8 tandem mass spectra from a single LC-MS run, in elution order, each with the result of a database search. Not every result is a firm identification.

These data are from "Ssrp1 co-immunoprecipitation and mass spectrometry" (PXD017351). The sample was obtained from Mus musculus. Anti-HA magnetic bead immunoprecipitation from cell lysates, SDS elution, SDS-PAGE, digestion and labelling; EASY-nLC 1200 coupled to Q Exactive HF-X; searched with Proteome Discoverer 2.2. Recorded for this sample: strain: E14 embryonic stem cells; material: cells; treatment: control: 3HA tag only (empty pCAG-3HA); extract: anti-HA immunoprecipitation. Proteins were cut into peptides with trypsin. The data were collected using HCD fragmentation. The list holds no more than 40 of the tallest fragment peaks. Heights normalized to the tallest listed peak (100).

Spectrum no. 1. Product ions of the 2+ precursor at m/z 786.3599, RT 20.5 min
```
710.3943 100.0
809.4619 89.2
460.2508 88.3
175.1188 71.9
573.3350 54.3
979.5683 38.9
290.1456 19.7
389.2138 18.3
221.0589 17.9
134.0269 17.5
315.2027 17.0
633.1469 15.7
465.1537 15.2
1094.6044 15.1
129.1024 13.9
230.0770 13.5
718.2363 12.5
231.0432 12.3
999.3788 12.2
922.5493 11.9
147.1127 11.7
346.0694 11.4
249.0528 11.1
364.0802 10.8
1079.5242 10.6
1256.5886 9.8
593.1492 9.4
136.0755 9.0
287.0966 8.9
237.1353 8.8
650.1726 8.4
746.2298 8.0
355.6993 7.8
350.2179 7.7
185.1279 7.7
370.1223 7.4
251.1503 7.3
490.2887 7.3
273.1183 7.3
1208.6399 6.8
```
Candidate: C[+58.0055]SDNDGIVHIAVDR (prob. 90%)
Peak labels:
```
710.3943 100.0 y6
809.4619 89.2 y7
460.2508 88.3 y4
175.1188 71.9 y1
573.3350 54.3 y5
979.5683 38.9 y9
290.1456 19.7 y2
389.2138 18.3 y3
221.0589 17.9 a2
134.0269 17.5 a1
315.2027 17.0 none
633.1469 15.7 b6-17
465.1537 15.2 none
1094.6044 15.1 y10
129.1024 13.9 none
230.0770 13.5 internal-DN
718.2363 12.5 none
231.0432 12.3 b2-18
999.3788 12.2 b9
922.5493 11.9 y8
147.1127 11.7 none
346.0694 11.4 b3-18
249.0528 11.1 b2
364.0802 10.8 b3
1079.5242 10.6 none
1256.5886 9.8 none
593.1492 9.4 b5
136.0755 9.0 none
287.0966 8.9 internal-NDG
237.1353 8.8 internal-VH
650.1726 8.4 b6
746.2298 8.0 b7-17
355.6993 7.8 none
350.2179 7.7 internal-IVH
185.1279 7.7 internal-IA
370.1223 7.4 none
251.1503 7.3 internal-HI
490.2887 7.3 y9^2
273.1183 7.3 y2-17
1208.6399 6.8 y11
```

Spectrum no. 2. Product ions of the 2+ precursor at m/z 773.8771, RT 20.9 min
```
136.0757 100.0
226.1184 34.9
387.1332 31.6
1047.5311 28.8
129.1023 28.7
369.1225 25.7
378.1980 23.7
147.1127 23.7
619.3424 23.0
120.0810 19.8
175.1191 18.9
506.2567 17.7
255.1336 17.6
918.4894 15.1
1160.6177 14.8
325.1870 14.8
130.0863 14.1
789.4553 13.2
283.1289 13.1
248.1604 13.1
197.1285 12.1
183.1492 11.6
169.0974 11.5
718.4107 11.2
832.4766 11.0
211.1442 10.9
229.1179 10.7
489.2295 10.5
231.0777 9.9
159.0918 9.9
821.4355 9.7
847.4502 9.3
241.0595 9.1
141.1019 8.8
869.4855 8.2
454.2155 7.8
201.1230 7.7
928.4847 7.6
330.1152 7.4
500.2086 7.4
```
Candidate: C[+58.0055]PQIEEAVIQSGSK (prob. 90%)
Peak labels:
```
136.0757 100.0 none
226.1184 34.9 internal-PQ
387.1332 31.6 b3
1047.5311 28.8 y10
129.1023 28.7 y1-18
369.1225 25.7 b3-18
378.1980 23.7 y4
147.1127 23.7 y1
619.3424 23.0 y6
120.0810 19.8 none
175.1191 18.9 none
506.2567 17.7 y5
255.1336 17.6 none
918.4894 15.1 y9
1160.6177 14.8 y11
325.1870 14.8 none
130.0863 14.1 y1-17
789.4553 13.2 none
283.1289 13.1 none
248.1604 13.1 none
197.1285 12.1 none
183.1492 11.6 none
169.0974 11.5 none
718.4107 11.2 y7
832.4766 11.0 none
211.1442 10.9 none
229.1179 10.7 none
489.2295 10.5 y5-17
231.0777 9.9 a2
159.0918 9.9 none
821.4355 9.7 none
847.4502 9.3 none
241.0595 9.1 none
141.1019 8.8 none
869.4855 8.2 none
454.2155 7.8 none
201.1230 7.7 none
928.4847 7.6 none
330.1152 7.4 none
500.2086 7.4 none
```

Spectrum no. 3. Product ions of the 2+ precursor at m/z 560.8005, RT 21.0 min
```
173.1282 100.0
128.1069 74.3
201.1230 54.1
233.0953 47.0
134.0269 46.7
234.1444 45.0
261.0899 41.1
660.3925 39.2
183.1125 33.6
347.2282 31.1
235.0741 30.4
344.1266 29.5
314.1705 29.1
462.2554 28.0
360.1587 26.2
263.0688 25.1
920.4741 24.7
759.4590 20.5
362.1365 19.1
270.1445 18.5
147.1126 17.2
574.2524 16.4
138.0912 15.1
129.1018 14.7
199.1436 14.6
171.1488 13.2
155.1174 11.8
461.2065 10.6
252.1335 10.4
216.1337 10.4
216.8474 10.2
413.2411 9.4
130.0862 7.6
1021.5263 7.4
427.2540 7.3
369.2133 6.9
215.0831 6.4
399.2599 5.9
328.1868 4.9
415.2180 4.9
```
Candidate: VTC[+58.0055]VVVDISK (prob. 90%)
Peak labels:
```
173.1282 100.0 a2
128.1069 74.3 none
201.1230 54.1 b2
233.0953 47.0 internal-C[+58.0055]V-28
134.0269 46.7 none
234.1444 45.0 y2
261.0899 41.1 internal-C[+58.0055]V
660.3925 39.2 y6
183.1125 33.6 b2-18
347.2282 31.1 y3
235.0741 30.4 internal-TC[+58.0055]-28
344.1266 29.5 b3-18
314.1705 29.1 internal-VVD
462.2554 28.0 y4
360.1587 26.2 internal-C[+58.0055]VV
263.0688 25.1 internal-TC[+58.0055]
920.4741 24.7 y8
759.4590 20.5 y7
362.1365 19.1 b3
270.1445 18.5 none
147.1126 17.2 y1
574.2524 16.4 none
138.0912 15.1 none
129.1018 14.7 y1-18
199.1436 14.6 internal-VV
171.1488 13.2 internal-VV-28
155.1174 11.8 none
461.2065 10.6 b4
252.1335 10.4 none
216.1337 10.4 y2-18
216.8474 10.2 none
413.2411 9.4 internal-VVVD
130.0862 7.6 y1-17
1021.5263 7.4 y9
427.2540 7.3 internal-VVDI
369.2133 6.9 none
215.0831 6.4 none
399.2599 5.9 none
328.1868 4.9 internal-VDI
415.2180 4.9 internal-VDIS
```

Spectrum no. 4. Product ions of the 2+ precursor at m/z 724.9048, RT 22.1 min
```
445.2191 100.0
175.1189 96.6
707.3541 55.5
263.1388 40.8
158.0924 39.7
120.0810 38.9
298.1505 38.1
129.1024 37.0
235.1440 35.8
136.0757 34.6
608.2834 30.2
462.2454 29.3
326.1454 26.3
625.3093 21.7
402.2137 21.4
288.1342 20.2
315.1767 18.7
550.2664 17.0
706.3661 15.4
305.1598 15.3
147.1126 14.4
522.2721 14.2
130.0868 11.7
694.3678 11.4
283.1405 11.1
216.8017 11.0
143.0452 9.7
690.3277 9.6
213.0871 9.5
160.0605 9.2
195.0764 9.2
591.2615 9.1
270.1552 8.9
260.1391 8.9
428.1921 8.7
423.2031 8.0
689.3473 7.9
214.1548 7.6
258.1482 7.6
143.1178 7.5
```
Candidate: KALVEYEIDLQK (prob. 60%)
Peak labels:
```
445.2191 100.0 none
175.1189 96.6 none
707.3541 55.5 none
263.1388 40.8 none
158.0924 39.7 none
120.0810 38.9 none
298.1505 38.1 none
129.1024 37.0 y1-18
235.1440 35.8 none
136.0757 34.6 immonium Y
608.2834 30.2 none
462.2454 29.3 none
326.1454 26.3 none
625.3093 21.7 none
402.2137 21.4 none
288.1342 20.2 none
315.1767 18.7 none
550.2664 17.0 none
706.3661 15.4 none
305.1598 15.3 none
147.1126 14.4 y1
522.2721 14.2 b9-18^2
130.0868 11.7 y1-17
694.3678 11.4 none
283.1405 11.1 none
216.8017 11.0 none
143.0452 9.7 none
690.3277 9.6 none
213.0871 9.5 none
160.0605 9.2 none
195.0764 9.2 none
591.2615 9.1 none
270.1552 8.9 none
260.1391 8.9 none
428.1921 8.7 none
423.2031 8.0 none
689.3473 7.9 none
214.1548 7.6 none
258.1482 7.6 y2-17
143.1178 7.5 none
```

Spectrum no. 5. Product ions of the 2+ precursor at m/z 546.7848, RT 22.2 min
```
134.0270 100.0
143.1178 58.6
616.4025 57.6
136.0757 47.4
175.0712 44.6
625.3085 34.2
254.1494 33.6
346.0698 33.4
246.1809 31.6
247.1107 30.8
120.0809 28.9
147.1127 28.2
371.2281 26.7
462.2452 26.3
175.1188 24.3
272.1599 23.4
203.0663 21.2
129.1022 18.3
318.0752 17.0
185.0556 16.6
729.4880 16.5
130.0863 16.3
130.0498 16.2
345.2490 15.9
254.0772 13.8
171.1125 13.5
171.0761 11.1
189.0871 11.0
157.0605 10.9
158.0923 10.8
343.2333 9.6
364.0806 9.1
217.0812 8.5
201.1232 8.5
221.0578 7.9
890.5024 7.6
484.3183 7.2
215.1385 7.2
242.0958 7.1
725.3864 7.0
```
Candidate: DSC[+58.0055]IGTLVVK (prob. 90%)
Peak labels:
```
134.0270 100.0 none
143.1178 58.6 none
616.4025 57.6 y6
136.0757 47.4 none
175.0712 44.6 a2
625.3085 34.2 none
254.1494 33.6 internal-IGT-18
346.0698 33.4 b3-18
246.1809 31.6 y2
247.1107 30.8 none
120.0809 28.9 none
147.1127 28.2 y1
371.2281 26.7 internal-GTLV
462.2452 26.3 none
175.1188 24.3 none
272.1599 23.4 internal-IGT
203.0663 21.2 b2
129.1022 18.3 y1-18
318.0752 17.0 none
185.0556 16.6 b2-18
729.4880 16.5 y7
130.0863 16.3 y1-17
130.0498 16.2 none
345.2490 15.9 y3
254.0772 13.8 none
171.1125 13.5 none
171.0761 11.1 none
189.0871 11.0 none
157.0605 10.9 none
158.0923 10.8 none
343.2333 9.6 none
364.0806 9.1 b3
217.0812 8.5 none
201.1232 8.5 none
221.0578 7.9 none
890.5024 7.6 y8
484.3183 7.2 none
215.1385 7.2 none
242.0958 7.1 none
725.3864 7.0 none
```

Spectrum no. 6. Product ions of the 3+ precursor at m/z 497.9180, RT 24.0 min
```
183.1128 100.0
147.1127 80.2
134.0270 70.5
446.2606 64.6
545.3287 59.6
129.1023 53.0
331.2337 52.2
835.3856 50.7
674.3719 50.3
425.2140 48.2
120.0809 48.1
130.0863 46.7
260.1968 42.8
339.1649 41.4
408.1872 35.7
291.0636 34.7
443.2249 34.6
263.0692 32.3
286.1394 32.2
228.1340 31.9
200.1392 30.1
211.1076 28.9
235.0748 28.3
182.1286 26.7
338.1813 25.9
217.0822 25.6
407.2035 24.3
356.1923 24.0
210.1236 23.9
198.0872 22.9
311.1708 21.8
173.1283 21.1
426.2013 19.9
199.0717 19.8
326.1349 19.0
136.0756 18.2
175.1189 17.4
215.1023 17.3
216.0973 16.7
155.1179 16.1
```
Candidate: QVQSLTC[+58.0055]EVDALK (prob. 90%)
Peak labels:
```
183.1128 100.0 none
147.1127 80.2 y1
134.0270 70.5 none
446.2606 64.6 y4
545.3287 59.6 y5
129.1023 53.0 y1-18
331.2337 52.2 y3
835.3856 50.7 y7
674.3719 50.3 y6
425.2140 48.2 b4-18
120.0809 48.1 none
130.0863 46.7 y1-17
260.1968 42.8 y2
339.1649 41.4 b3-17
408.1872 35.7 none
291.0636 34.7 internal-C[+58.0055]E
443.2249 34.6 b4
263.0692 32.3 internal-TC[+58.0055]
286.1394 32.2 internal-VDA
228.1340 31.9 b2
200.1392 30.1 a2
211.1076 28.9 b2-17
235.0748 28.3 internal-TC[+58.0055]-28
182.1286 26.7 none
338.1813 25.9 b3-18
217.0822 25.6 none
407.2035 24.3 none
356.1923 24.0 b3
210.1236 23.9 b2-18
198.0872 22.9 internal-QS-18
311.1708 21.8 none
173.1283 21.1 none
426.2013 19.9 b4-17
199.0717 19.8 none
326.1349 19.0 none
136.0756 18.2 none
175.1189 17.4 none
215.1023 17.3 internal-VD
216.0973 16.7 internal-QS
155.1179 16.1 none
```

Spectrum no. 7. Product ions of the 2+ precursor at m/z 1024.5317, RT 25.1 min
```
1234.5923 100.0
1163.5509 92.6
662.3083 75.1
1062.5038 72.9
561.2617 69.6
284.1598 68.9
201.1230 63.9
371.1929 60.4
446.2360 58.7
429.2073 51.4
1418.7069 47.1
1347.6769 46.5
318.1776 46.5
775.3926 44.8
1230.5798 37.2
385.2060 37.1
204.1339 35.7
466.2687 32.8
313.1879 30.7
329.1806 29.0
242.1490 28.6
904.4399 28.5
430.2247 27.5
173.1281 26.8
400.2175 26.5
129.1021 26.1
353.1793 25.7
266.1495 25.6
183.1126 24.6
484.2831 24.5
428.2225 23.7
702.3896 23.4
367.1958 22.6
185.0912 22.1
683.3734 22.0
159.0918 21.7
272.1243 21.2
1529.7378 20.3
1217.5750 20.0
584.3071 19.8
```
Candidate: VTTSLQALATGTELTDQNGK (prob. 99%)
Chemical formula: C85H146N24O34
Monoisotopic mass: 2047.0433 Da
Intensity explained: 77%
Backbone bonds with an ion: 13 of 19
Order not shown by the fragments: V1-T2, T3-Q6, G11-T12, G19-K20
Peak labels:
```
1234.5923 100.0 y12
1163.5509 92.6 y11
662.3083 75.1 y6
1062.5038 72.9 y10
561.2617 69.6 y5
284.1598 68.9 b3-18
201.1230 63.9 b2
371.1929 60.4 b4-18
446.2360 58.7 y4
429.2073 51.4 y4-17
1418.7069 47.1 y14
1347.6769 46.5 y13
318.1776 46.5 y3
775.3926 44.8 y7
1230.5798 37.2 none
385.2060 37.1 none
204.1339 35.7 y2
466.2687 32.8 none
313.1879 30.7 internal-LQA
329.1806 29.0 internal-SLQ
242.1490 28.6 internal-LQ
904.4399 28.5 y8
430.2247 27.5 none
173.1281 26.8 a2
400.2175 26.5 internal-SLQA
129.1021 26.1 y1-18
353.1793 25.7 none
266.1495 25.6 none
183.1126 24.6 b2-18
484.2831 24.5 none
428.2225 23.7 y4-18
702.3896 23.4 none
367.1958 22.6 none
185.0912 22.1 none
683.3734 22.0 b7-18
159.0918 21.7 none
272.1243 21.2 none
1529.7378 20.3 y15-17
1217.5750 20.0 none
584.3071 19.8 none
```

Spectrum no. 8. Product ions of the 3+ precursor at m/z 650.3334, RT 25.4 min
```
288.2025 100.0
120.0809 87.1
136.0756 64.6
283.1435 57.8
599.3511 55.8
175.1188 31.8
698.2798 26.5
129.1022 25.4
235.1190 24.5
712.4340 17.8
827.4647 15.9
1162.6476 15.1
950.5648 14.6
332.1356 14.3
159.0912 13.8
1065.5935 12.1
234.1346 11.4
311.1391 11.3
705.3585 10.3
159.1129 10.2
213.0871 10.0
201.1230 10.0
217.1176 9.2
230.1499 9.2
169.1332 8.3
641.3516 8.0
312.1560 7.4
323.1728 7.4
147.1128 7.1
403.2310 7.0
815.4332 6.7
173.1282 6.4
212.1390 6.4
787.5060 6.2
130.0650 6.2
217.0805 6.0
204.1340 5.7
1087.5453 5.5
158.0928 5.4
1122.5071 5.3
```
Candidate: FYTKPPQC[+58.0055]VDIPVDLR (prob. 90%)
Peak labels:
```
288.2025 100.0 y2
120.0809 87.1 immonium F
136.0756 64.6 immonium Y
283.1435 57.8 a2
599.3511 55.8 y5
175.1188 31.8 y1
698.2798 26.5 internal-PPQC[+58.0055]VD
129.1022 25.4 none
235.1190 24.5 none
712.4340 17.8 y6
827.4647 15.9 y7
1162.6476 15.1 none
950.5648 14.6 none
332.1356 14.3 none
159.0912 13.8 none
1065.5935 12.1 none
234.1346 11.4 none
311.1391 11.3 b2
705.3585 10.3 y12^2
159.1129 10.2 none
213.0871 10.0 none
201.1230 10.0 none
217.1176 9.2 none
230.1499 9.2 internal-TK
169.1332 8.3 none
641.3516 8.0 none
312.1560 7.4 internal-PVD
323.1728 7.4 internal-PPQ
147.1128 7.1 none
403.2310 7.0 y3
815.4332 6.7 none
173.1282 6.4 none
212.1390 6.4 internal-TK-18
787.5060 6.2 none
130.0650 6.2 none
217.0805 6.0 none
204.1340 5.7 none
1087.5453 5.5 y9
158.0928 5.4 y1-17
1122.5071 5.3 none
```